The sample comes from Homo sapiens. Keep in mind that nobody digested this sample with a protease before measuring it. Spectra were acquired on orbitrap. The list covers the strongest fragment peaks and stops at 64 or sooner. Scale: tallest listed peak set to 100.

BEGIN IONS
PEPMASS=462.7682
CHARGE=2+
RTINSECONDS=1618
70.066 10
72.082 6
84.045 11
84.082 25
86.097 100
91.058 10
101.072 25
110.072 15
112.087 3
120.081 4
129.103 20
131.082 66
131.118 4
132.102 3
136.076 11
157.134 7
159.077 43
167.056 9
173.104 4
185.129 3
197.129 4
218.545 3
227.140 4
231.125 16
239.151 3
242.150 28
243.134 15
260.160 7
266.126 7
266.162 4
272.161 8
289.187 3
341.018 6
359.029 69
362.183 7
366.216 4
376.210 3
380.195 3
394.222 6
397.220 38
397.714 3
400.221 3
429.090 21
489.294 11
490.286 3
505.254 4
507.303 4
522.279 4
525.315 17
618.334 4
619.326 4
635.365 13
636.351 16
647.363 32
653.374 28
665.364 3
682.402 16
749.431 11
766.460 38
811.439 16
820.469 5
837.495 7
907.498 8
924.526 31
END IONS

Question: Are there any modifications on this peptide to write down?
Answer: Modifications to report: none.

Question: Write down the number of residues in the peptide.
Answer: It has 8 residues.

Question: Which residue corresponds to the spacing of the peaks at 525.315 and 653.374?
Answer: The gap comes to 128.059. The residue that fits is glutamine (Q), residue mass 128.059.

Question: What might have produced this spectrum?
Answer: SALQKHQL
Confidence in the match: almost certain

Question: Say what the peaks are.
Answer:
- 84.05: imm(Q-NH3)
- 84.08: imm(K-NH3)
- 86.10: imm(L/I)
- 101.07: imm(Q)
- 110.07: imm(H)
- 131.08: a2
- 132.10: y1
- 157.13: internal AL-CO
- 159.08: b2
- 185.13: internal AL
- 242.15: y2-H2O
- 243.13: y2-NH3
- 260.16: y2
- 266.13: internal HQ
- 266.16: internal KH
- 272.16: b3
- 380.20: y3-NH3
- 394.22: internal QKH
- 397.22: y3
- 400.22: b4
- 507.30: y4-H2O
- 522.28: internal QKHQ
- 525.32: y4
- 636.35: y5-NH3
- 647.36: b6-H2O
- 653.37: y5
- 749.43: y6-NH3
- 766.46: y6
- 820.47: y7-NH3
- 837.50: y7
- 924.53: precursor

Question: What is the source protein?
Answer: Zinc finger protein 319 (ZNF319, Q9P2F9), residues 441 to 448.

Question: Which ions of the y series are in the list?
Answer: y1, y2, y3, y4, y5, y6 and y7.